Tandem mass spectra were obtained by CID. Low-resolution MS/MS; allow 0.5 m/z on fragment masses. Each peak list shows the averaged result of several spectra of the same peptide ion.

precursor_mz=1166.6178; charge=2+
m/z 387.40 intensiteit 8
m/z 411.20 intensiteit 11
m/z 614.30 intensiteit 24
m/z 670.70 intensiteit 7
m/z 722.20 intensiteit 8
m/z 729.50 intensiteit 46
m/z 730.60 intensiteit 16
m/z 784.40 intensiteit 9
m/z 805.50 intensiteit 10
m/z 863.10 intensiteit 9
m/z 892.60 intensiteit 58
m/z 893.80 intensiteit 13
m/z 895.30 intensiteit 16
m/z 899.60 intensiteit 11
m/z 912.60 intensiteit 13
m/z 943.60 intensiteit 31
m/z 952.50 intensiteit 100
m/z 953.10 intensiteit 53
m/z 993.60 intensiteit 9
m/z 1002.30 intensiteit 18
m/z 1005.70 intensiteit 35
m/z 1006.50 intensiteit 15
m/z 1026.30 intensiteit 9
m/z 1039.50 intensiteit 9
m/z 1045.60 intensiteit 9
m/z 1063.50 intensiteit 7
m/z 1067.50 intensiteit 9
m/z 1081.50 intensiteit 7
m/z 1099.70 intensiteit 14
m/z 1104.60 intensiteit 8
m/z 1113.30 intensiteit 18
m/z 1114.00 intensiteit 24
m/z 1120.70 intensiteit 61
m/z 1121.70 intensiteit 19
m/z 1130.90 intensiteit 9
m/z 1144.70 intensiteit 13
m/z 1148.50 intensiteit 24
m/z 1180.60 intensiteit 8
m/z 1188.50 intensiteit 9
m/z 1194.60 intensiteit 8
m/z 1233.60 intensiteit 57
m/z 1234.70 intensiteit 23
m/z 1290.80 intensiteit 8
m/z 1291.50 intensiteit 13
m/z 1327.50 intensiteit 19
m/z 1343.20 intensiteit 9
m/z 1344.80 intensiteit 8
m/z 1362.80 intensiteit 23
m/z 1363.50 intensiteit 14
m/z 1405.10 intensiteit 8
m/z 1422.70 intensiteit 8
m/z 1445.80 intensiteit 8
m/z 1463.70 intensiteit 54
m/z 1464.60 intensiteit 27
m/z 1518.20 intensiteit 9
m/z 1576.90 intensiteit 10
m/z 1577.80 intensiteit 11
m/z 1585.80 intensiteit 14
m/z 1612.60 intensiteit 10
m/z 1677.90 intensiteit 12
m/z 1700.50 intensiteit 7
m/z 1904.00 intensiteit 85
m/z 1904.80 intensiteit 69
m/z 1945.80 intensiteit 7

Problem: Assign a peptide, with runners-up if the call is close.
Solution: IESVPETLTELDLYDNLIVR
Assignment confidence: firm, 99%

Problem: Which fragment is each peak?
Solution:
952.50,b9-H2O or y16²⁺
1904.00,y16
1904.80,y16 isotope
1120.70,y9
892.60,y7
1233.60,y10
1463.70,y12
729.50,y6
1005.70,y8
943.60,y16-H2O²⁺
1464.60,y12 isotope
614.30,y5
1362.80,y11
1234.70,y10 isotope
1327.50,b12
1121.70,y9 isotope
1002.30,y17²⁺
730.60,y6 isotope
1099.70,b10
1585.80,b14-H2O
1677.90,y14
1577.80,y13 isotope
411.20,b4-H2O
1576.90,y13
1045.60,y18²⁺
1445.80,y12-H2O
1194.60,b11-H2O
1344.80,y11-H2O
1422.70,b13-H2O
387.40,y3
1945.80,b17
1081.50,b10-H2O